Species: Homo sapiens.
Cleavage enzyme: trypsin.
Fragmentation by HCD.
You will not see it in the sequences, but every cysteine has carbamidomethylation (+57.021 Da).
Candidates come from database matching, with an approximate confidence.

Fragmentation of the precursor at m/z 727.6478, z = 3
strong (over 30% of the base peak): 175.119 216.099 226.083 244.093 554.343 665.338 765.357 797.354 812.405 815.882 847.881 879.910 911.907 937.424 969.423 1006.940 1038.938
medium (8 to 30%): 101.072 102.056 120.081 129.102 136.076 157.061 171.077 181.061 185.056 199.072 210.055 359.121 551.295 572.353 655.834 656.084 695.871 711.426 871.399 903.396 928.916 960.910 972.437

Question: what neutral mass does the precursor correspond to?
M = (m/z − 1.00728) × 3 = 2179.922 Da.

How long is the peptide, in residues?
The peptide is 17 residues long.

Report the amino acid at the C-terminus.
Residue: arginine (R).

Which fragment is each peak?
175.12: y1 +R | 551.30: y4 +YNV | 665.34: y5 +N | 812.41: y6 +F | 972.44: y7 +C | 797.35: y12^2 | 847.88: y13^2 +T | 911.91: y14^2 +Q | 969.42: y15^2 +D | 244.09: b2 +NE | 359.12: b3 +D | 765.36: y12-CH4SO^2 | 815.88: y13-CH4SO^2 | 879.91: y14-CH4SO^2 | 903.40: y14-NH3^2 | 937.42: y15-CH4SO^2 | 960.91: y15-NH3^2 | 226.08: b2-H2O | 216.10: a2 | 101.07: imm Q | 102.06: imm E | 120.08: imm F | 136.08: imm Y

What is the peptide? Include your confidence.
1. NEDQTGRFNM[Oxidation]CFNYNVR (99%)

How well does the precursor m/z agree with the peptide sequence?
Using the theoretical m/z of 727.6461, one obtains an error of +2.4 ppm.